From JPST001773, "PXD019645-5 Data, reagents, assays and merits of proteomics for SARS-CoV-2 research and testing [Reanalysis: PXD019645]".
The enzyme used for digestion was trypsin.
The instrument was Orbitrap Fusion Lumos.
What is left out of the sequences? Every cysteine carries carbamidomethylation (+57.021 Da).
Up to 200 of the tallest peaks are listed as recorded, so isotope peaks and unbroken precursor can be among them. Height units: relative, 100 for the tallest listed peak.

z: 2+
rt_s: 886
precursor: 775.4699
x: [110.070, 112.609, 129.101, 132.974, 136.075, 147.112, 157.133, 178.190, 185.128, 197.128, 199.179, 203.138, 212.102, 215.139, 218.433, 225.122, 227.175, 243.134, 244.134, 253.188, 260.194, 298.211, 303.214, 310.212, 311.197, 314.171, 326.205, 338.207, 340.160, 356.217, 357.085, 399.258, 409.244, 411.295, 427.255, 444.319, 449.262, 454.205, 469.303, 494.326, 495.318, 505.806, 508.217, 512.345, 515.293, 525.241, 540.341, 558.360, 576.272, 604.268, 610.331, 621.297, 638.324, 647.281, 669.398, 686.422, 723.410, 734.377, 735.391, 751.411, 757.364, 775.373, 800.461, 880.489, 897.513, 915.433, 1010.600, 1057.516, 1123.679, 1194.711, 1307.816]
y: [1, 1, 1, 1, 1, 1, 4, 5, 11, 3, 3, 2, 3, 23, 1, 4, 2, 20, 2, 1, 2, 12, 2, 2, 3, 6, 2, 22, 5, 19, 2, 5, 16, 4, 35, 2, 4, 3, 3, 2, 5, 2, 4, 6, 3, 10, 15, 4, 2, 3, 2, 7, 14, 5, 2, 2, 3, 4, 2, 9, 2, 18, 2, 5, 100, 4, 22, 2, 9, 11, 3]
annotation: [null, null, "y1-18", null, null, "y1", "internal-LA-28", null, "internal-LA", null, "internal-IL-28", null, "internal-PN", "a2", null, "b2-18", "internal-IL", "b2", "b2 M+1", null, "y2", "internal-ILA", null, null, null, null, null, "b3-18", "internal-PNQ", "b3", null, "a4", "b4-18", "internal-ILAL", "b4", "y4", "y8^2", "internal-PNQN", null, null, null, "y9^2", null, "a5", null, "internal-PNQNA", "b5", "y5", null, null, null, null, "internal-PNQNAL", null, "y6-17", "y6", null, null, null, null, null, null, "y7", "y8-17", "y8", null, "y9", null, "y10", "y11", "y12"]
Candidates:
  EILALIPNQNALLK (confidence 99%)
PTMs: none
Molecular formula: C71H124N18O20
Calculated monoisotopic mass: 1548.9239 Da
Precursor neutral mass: 1548.925 Da